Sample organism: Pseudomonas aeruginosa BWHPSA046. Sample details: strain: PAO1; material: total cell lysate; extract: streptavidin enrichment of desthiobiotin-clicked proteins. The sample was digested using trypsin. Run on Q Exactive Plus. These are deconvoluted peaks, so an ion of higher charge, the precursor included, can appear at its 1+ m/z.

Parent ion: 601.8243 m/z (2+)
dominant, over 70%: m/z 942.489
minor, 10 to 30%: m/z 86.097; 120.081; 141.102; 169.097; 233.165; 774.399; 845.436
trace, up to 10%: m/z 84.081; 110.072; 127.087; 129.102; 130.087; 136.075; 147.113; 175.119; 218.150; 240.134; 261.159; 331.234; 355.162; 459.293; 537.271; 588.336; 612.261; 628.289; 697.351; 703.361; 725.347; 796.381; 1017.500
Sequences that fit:
1. FLPAADEQIAK (confidence 0.99)
PTMs: none; Molecular formula: C55H87N13O17; Mass error: -0.2 ppm; Matched intensity: 93%; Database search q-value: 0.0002; From protein: Dihydrolipoyl dehydrogenase (lpdG, Q9I3D1); Taxon: Pseudomonas aeruginosa; Measured neutral mass: 1201.634 Da
Peak annotations:
942.489 → y9
774.399 → y7
233.165 → a2
845.436 → y8
120.081 → immonium F
169.097 → PA internal
86.097 → immonium L/I
141.102 → PA-CO internal
612.261 → PAADEQ internal
261.159 → b2
703.361 → y6
355.162 → PAAD internal
588.336 → y5
147.113 → y1
218.150 → y2
129.102 → y1-H2O
84.081 → immonium K-NH3
240.134 → PAA internal
130.087 → y1-NH3
459.293 → y4
331.234 → y3